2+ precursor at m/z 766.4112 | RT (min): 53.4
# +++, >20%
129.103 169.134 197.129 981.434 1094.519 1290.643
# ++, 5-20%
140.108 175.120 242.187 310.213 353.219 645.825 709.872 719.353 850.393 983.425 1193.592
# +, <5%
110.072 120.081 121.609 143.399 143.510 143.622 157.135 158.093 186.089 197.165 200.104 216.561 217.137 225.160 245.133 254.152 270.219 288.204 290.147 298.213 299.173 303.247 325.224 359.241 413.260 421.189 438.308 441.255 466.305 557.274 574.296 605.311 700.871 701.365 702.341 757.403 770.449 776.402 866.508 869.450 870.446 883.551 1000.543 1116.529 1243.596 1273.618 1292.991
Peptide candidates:
1. IKPVLMMNK[Propionyl]MDR - 0.90
Modifications: propionylation on K9; Molecular formula: C66H118N18O17S3; Theoretical neutral mass: 1530.8084 Da; Precursor error: -0.4 ppm; Matched intensity: 64%; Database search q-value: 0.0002; Protein match: Elongation factor 2 (EEF2, P13639); Residues: 151-162; Organism: Homo sapiens; Precursor neutral mass: 1530.808 Da
Peak labels:
1290.643 → y10
1094.519 → y8
169.134 → PV-CO internal
981.434 → y7
197.129 → PV internal
850.393 → y6
310.213 → PVL internal
175.120 → y1
645.825 → y10++
1193.592 → y9
719.353 → y5
709.872 → y11++
242.187 → b2
441.255 → PVLM internal
421.189 → y3
605.311 → y4
290.147 → y2
1273.618 → y10-NH3
438.308 → b4
225.160 → b2-NH3
757.403 → p-H2O++
701.365 → y11-NH3++
325.224 → KPV internal
700.871 → y11-H2O++
158.093 → y1-NH3
217.137 → LM-CO internal
245.133 → LM internal
299.173 → NK[Propionyl] internal

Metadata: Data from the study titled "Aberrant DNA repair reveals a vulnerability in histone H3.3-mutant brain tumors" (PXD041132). Sample source (organism): Homo sapiens. Conditions of this sample: strain: U2OS; material: cells (histone gel bands from total extract). Protease used: trypsin. Fragmentation was carried out by HCD, with Q Exactive HF as the instrument.